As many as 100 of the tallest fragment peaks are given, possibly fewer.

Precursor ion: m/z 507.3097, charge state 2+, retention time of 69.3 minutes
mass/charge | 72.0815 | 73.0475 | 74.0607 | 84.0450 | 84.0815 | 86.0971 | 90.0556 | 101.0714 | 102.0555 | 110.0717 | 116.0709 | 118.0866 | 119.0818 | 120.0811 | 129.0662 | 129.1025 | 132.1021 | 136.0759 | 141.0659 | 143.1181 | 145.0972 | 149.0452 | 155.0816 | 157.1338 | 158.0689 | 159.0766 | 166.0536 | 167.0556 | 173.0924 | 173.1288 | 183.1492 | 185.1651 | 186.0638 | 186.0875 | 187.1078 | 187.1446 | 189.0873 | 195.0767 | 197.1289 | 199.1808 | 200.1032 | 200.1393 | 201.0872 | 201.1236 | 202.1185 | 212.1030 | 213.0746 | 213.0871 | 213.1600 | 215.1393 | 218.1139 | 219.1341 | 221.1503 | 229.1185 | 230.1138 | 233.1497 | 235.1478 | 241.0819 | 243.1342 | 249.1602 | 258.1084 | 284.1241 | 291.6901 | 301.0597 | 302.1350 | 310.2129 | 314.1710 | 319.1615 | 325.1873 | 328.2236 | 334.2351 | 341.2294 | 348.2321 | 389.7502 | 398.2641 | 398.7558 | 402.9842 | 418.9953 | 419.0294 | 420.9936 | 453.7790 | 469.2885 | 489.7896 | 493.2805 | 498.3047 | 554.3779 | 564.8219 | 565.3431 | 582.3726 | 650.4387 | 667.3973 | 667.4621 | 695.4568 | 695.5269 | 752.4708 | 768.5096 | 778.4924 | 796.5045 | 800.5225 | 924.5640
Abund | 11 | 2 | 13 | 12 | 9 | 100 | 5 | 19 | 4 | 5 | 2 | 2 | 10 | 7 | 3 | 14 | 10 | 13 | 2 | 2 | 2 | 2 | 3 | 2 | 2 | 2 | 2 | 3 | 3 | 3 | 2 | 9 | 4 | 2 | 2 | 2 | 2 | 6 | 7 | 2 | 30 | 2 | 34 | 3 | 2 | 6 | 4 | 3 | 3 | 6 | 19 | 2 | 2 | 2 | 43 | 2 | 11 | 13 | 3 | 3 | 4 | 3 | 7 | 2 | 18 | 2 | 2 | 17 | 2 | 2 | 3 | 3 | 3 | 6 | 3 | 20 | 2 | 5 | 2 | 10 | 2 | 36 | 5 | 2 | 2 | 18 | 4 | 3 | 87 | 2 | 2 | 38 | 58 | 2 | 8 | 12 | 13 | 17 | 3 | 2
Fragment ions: 90.0556 y(1); 218.1139 y(2); 319.1615 y(3); 341.2294 b(3); 469.2885 b(4); 235.1478 b(4)²⁺; 582.3726 b(5); 291.6901 b(5)²⁺; 695.4568 b(6); 348.2321 b(6)²⁺; 796.5045 b(7); 398.7558 b(7)²⁺; 924.5640 b(8); 200.1032 y(2)-H2O; 201.0872 y(2)-NH3; 302.1350 y(3)-NH3; 565.3431 b(5)-NH3; 778.4924 b(7)-H2O; 389.7502 b(7)-H2O²⁺; 453.7790 b(8)-H2O²⁺; 554.3779 a(5); 667.4621 a(6); 768.5096 a(7); 498.3047 parent-H2O²⁺; 187.1446 internal-IT-CO; 197.1289 internal-IT-H2O; 202.1185 internal-TQ-CO; 212.1030 internal-TQ-H2O; 215.1393 internal-IT; 230.1138 internal-TQ; 310.2129 internal-LIT-H2O; 328.2236 internal-LIT; 74.0607 imm T; 84.0450 imm Q-NH3; 86.0971 imm L/I; 101.0714 imm Q
Proposed peptide: RLAQLITQA
Match confidence: almost certain
Modified residues: none
Monoisotopic mass: 1012.6029 Da
Precursor mass error: +1.9 ppm
Matched intensity: 73%
Backbone bonds with an ion: 6 of 8
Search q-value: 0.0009
Source protein: Sphingomyelin phosphodiesterase 4 (SMPD4, Q9NXE4)
Observed mass: 1012.605 Da

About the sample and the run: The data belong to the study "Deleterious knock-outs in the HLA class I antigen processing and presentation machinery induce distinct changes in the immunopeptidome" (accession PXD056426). The biological source of the sample is Homo sapiens. Recorded for this sample: strain: HAP1; material: cultured cells; extract: HLA class I immunopeptides (W6/32 immunoprecipitation). No digest: the peptides were measured without adding a protease. MS/MS on Q Exactive HF, fragmentation by HCD.